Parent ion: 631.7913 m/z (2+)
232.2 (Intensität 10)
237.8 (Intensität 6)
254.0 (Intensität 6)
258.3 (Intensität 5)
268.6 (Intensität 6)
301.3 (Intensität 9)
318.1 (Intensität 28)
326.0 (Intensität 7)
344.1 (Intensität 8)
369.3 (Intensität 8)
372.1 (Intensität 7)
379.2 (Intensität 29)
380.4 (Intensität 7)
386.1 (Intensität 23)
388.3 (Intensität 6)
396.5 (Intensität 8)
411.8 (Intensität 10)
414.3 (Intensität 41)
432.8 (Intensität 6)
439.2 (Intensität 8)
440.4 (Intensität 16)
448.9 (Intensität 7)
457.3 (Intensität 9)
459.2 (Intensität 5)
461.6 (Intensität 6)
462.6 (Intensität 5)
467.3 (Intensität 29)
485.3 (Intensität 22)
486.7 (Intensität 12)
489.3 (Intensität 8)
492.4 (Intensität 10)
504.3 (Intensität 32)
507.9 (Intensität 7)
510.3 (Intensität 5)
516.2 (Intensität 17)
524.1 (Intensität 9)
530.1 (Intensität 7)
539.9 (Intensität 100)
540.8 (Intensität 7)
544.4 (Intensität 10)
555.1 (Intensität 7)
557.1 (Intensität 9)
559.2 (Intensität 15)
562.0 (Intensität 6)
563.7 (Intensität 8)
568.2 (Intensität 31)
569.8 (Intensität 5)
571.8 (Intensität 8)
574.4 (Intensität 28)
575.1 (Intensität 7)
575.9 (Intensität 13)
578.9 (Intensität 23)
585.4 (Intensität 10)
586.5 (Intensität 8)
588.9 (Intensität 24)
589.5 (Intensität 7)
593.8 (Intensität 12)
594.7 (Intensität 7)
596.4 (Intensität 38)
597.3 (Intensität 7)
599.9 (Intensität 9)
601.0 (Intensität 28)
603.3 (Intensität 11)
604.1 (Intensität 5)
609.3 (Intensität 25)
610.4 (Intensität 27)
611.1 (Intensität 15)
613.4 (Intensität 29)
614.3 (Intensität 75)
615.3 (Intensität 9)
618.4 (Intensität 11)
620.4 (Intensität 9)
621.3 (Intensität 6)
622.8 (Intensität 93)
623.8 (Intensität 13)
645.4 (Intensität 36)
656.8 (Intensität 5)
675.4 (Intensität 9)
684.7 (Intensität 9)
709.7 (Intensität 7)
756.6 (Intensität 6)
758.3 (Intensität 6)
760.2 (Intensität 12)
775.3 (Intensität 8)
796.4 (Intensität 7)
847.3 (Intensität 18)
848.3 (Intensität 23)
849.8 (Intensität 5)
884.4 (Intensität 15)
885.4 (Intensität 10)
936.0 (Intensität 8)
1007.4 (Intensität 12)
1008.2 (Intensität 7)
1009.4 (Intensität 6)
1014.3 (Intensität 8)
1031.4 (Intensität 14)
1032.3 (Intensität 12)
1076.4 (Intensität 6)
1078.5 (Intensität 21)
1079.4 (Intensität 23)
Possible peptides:
#1 ALAC[+57.0215]SDEHFGR [0.99]
PTMs: carbamidomethylation on C4 | Elemental formula: C52H79N17O18S | Error: +13.5 ppm | Order not shown by the fragments: G10-R11
Peak assignments: 232.2 = y2, 379.2 = y3, 380.4 = y3 M+1, 388.3 = a4, 485.3 = b5-H2O, 504.3 = y8 2+, 516.2 = y4, 539.9 = y9 2+, 596.4 = y10 2+, 618.4 = b6, 622.8 = parent-H2O 2+, 645.4 = y5, 760.2 = y6, 847.3 = y7, 884.4 = b8, 885.4 = b8 M+1, 1007.4 = y8, 1008.2 = y8 M+1, 1031.4 = b9, 1032.3 = b9 M+1, 1078.5 = y9

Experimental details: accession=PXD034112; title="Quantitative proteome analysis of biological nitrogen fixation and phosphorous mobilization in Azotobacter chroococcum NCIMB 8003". The sample: organism: Azotobacter chroococcum; strain: NCIMB 8003; material: cells. Proteolysis was carried out with trypsin. Instrument = Orbitrap Fusion; fragmentation = CID. The fragment scans are low resolution (about ±0.5 m/z).